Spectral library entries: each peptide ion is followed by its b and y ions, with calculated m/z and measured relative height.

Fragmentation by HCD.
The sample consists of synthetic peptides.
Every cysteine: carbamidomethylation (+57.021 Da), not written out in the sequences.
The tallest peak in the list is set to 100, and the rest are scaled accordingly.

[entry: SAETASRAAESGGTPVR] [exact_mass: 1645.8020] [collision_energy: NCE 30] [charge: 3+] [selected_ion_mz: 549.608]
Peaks
picco 159.076 int. 41 [b2]
picco 175.119 int. 9 [y1]
picco 186.124 int. 5 [y3++]
picco 288.119 int. 14 [b3]
picco 371.240 int. 11 [y3]
picco 529.309 int. 13 [y5]
picco 586.331 int. 17 [y6]
picco 594.310 int. 25 [y12++]
picco 629.829 int. 50 [y13++]
picco 673.363 int. 24 [y7]
picco 680.352 int. 92 [y14++]
picco 744.874 int. 100 [y15++]
picco 774.374 int. 12 [b8]
picco 780.392 int. 14 [y16++]

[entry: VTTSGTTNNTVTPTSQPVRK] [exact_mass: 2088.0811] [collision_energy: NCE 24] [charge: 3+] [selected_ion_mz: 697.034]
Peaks
picco 201.123 int. 36 [b2]
picco 302.171 int. 8 [b3]
picco 303.214 int. 1 [y2]
picco 456.767 int. 6 [y8++]
picco 499.335 int. 3 [y4]
picco 507.291 int. 4 [y9++]
picco 607.349 int. 1 [y11++]
picco 664.370 int. 1 [y12++]
picco 721.392 int. 3 [y13++]
picco 771.915 int. 3 [y14++]
picco 822.439 int. 1 [y15++]
picco 850.950 int. 2 [y16++]
picco 876.406 int. 1 [b9]
picco 894.466 int. 26 [y17++]
picco 912.526 int. 8 [y8]
picco 944.990 int. 100 [y18++]
picco 977.453 int. 1 [b10]
picco 1013.574 int. 6 [y9]
picco 1112.642 int. 1 [y10]

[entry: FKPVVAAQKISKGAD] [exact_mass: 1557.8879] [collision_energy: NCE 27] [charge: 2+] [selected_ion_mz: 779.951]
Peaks
picco 276.171 int. 17 [b2]
picco 390.198 int. 3 [y4]
picco 472.292 int. 1 [b4]
picco 477.230 int. 5 [y5]
picco 544.309 int. 2 [y11++]
picco 571.360 int. 5 [b5]
picco 590.314 int. 5 [y6]
picco 642.370 int. 100 [y13++]
picco 649.403 int. 8 [b12++]
picco 677.914 int. 2 [b13++]
picco 706.417 int. 4 [y14++]
picco 713.432 int. 9 [b14++]
picco 713.434 int. 9 [b7]
picco 718.409 int. 2 [y7]
picco 846.468 int. 3 [y8]
picco 917.505 int. 5 [y9]
picco 988.542 int. 10 [y10]
picco 1082.672 int. 3 [b10]
picco 1087.611 int. 6 [y11]
picco 1186.679 int. 2 [y12]
picco 1283.732 int. 26 [y13]

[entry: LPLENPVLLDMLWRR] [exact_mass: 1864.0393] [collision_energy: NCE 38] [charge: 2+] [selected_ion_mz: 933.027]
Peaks
picco 175.119 int. 76 [y1]
picco 211.144 int. 100 [b2]
picco 324.228 int. 16 [b3]
picco 331.220 int. 5 [y2]
picco 453.271 int. 21 [b4]
picco 517.299 int. 6 [y3]
picco 567.314 int. 26 [b5]
picco 630.383 int. 3 [y4]
picco 649.874 int. 37 [y10++]
picco 664.366 int. 5 [b6]
picco 706.895 int. 32 [y11++]
picco 761.424 int. 58 [y5]
picco 763.435 int. 12 [b7]
picco 771.417 int. 9 [y12++]
picco 827.958 int. 5 [y13++]
picco 876.485 int. 39 [y14++]
picco 989.535 int. 7 [y7]
picco 1102.619 int. 9 [y8]
picco 1104.630 int. 6 [b10]
picco 1201.687 int. 4 [y9]
picco 1298.740 int. 19 [y10]
picco 1412.783 int. 7 [y11]

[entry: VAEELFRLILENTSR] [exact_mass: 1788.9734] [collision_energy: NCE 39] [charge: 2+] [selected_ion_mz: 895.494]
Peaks
picco 171.113 int. 94 [b2]
picco 175.119 int. 100 [y1]
picco 262.151 int. 32 [y2]
picco 300.155 int. 56 [b3]
picco 363.199 int. 19 [y3]
picco 423.229 int. 5 [b7++]
picco 429.198 int. 48 [b4]
picco 477.242 int. 76 [y4]
picco 542.282 int. 11 [b5]
picco 551.322 int. 9 [y9++]
picco 606.284 int. 30 [y5]
picco 624.857 int. 19 [y10++]
picco 681.399 int. 50 [y11++]
picco 689.350 int. 5 [b6]
picco 719.368 int. 65 [y6]
picco 745.920 int. 64 [y12++]
picco 810.441 int. 12 [y13++]
picco 832.452 int. 70 [y7]
picco 845.452 int. 40 [b7]
picco 845.960 int. 8 [y14++]
picco 945.536 int. 99 [y8]
picco 958.536 int. 25 [b8]
picco 1071.620 int. 33 [b9]
picco 1184.704 int. 24 [b10]
picco 1313.746 int. 37 [b11]
picco 1427.789 int. 22 [b12]
picco 1615.869 int. 8 [b14]

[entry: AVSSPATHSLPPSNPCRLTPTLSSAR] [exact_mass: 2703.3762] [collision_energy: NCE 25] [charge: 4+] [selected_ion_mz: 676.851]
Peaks
picco 171.113 int. 23 [b2]
picco 175.119 int. 1 [y1]
picco 258.145 int. 4 [b3]
picco 345.177 int. 1 [b4]
picco 366.206 int. 2 [y7++]
picco 453.578 int. 1 [y12+++]
picco 476.248 int. 1 [b10++]
picco 524.775 int. 1 [b11++]
picco 585.305 int. 36 [y16+++]
picco 658.667 int. 1 [b19+++]
picco 679.864 int. 4 [y12++]
picco 697.697 int. 2 [y19+++]
picco 731.405 int. 3 [y7]
picco 780.402 int. 3 [y14++]
picco 787.409 int. 23 [y22+++]
picco 816.420 int. 11 [y23+++]
picco 820.416 int. 1 [b24+++]
picco 828.928 int. 12 [y15++]
picco 838.405 int. 2 [b9]
picco 845.431 int. 100 [y24+++]
picco 877.454 int. 30 [y16++]
picco 878.454 int. 17 [y25+++]
picco 933.996 int. 3 [y17++]
picco 951.489 int. 7 [b10]
picco 977.512 int. 3 [y18++]
picco 1046.042 int. 2 [y19++]

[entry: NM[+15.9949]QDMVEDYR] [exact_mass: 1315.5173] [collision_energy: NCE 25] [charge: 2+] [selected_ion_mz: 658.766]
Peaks
picco 175.119 int. 10 [y1]
picco 262.086 int. 79 [b2]
picco 338.182 int. 77 [y2]
picco 390.144 int. 13 [b3]
picco 453.209 int. 21 [y3]
picco 505.171 int. 19 [b4]
picco 582.252 int. 65 [y4]
picco 601.744 int. 27 [y9++]
picco 636.212 int. 11 [b5]
picco 681.320 int. 48 [y5]
picco 735.280 int. 8 [b6]
picco 812.361 int. 44 [y6]
picco 864.323 int. 2 [b7]
picco 927.388 int. 73 [y7]
picco 979.350 int. 10 [b8]
picco 1055.446 int. 100 [y8]

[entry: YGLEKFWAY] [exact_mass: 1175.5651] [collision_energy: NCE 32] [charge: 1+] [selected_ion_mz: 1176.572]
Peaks
picco 221.092 int. 32 [b2]
picco 334.176 int. 43 [b3]
picco 463.219 int. 57 [b4]
picco 591.314 int. 25 [b5]
picco 714.361 int. 15 [y5]
picco 738.382 int. 100 [b6]
picco 924.461 int. 28 [b7]
picco 995.499 int. 32 [b8]

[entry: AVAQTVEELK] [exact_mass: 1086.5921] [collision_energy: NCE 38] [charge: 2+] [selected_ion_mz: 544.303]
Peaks
picco 147.113 int. 77 [y1]
picco 171.113 int. 100 [b2]
picco 242.150 int. 17 [b3]
picco 260.197 int. 37 [y2]
picco 370.208 int. 5 [b4]
picco 389.239 int. 21 [y3]
picco 518.282 int. 34 [y4]
picco 617.350 int. 23 [y5]
picco 718.398 int. 68 [y6]
picco 846.457 int. 14 [y7]
picco 917.494 int. 63 [y8]

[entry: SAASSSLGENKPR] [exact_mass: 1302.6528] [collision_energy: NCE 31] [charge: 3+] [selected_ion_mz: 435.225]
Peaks
picco 159.076 int. 100 [b2]
picco 175.119 int. 7 [y1]
picco 230.114 int. 14 [b3]
picco 272.172 int. 20 [y2]
picco 350.690 int. 12 [y6++]
picco 400.267 int. 6 [y3]
picco 407.233 int. 18 [y7++]
picco 450.749 int. 24 [y8++]
picco 494.265 int. 51 [y9++]
picco 537.781 int. 83 [y10++]
picco 573.299 int. 98 [y11++]
picco 608.818 int. 8 [y12++]
picco 643.352 int. 16 [y5]
picco 700.374 int. 85 [y6]
picco 813.458 int. 22 [y7]
picco 900.490 int. 15 [y8]
picco 987.522 int. 10 [y9]

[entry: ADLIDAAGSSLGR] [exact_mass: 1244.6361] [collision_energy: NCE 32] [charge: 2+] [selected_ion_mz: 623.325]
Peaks
picco 175.119 int. 2 [y1]
picco 187.071 int. 6 [b2]
picco 232.140 int. 3 [y2]
picco 300.155 int. 41 [b3]
picco 345.224 int. 2 [y3]
picco 413.239 int. 4 [b4]
picco 432.257 int. 4 [y4]
picco 519.289 int. 6 [y5]
picco 528.266 int. 3 [b5]
picco 576.310 int. 42 [y6]
picco 599.304 int. 2 [b6]
picco 647.347 int. 35 [y7]
picco 670.341 int. 1 [b7]
picco 718.384 int. 37 [y8]
picco 833.411 int. 100 [y9]
picco 946.495 int. 25 [y10]
picco 1059.579 int. 2 [y11]

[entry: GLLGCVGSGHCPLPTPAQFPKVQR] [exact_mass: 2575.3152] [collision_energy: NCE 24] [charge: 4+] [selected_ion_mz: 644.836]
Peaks
picco 171.113 int. 15 [b2]
picco 175.119 int. 1 [y1]
picco 284.197 int. 10 [b3]
picco 314.200 int. 1 [y5++]
picco 341.218 int. 4 [b4]
picco 423.575 int. 2 [y11+++]
picco 469.729 int. 1 [b10++]
picco 493.621 int. 1 [y13+++]
picco 501.249 int. 2 [b5]
picco 535.809 int. 16 [y9++]
picco 546.964 int. 1 [y14+++]
picco 549.745 int. 1 [b11++]
picco 586.333 int. 2 [y10++]
picco 592.651 int. 2 [y15+++]
picco 598.271 int. 2 [b12++]
picco 600.317 int. 3 [b6]
picco 611.658 int. 4 [y16+++]
picco 627.394 int. 3 [y5]
picco 634.859 int. 40 [y11++]
picco 640.668 int. 4 [y17+++]
picco 654.813 int. 4 [b13++]
picco 657.339 int. 1 [b7]
picco 659.676 int. 38 [y18+++]
picco 691.401 int. 1 [y12++]
picco 692.698 int. 21 [y19+++]
picco 739.928 int. 13 [y13++]
picco 744.371 int. 1 [b8]
picco 746.042 int. 21 [y20+++]
picco 765.049 int. 100 [y21+++]
picco 802.744 int. 49 [y22+++]
picco 819.943 int. 4 [y14++]
picco 902.521 int. 1 [y7]
picco 916.983 int. 1 [y16++]
picco 938.451 int. 1 [b10]
picco 989.010 int. 2 [y18++]
picco 1038.544 int. 1 [y19++]
picco 1070.611 int. 3 [y9]
picco 1098.482 int. 1 [b11]
picco 1268.711 int. 1 [y11]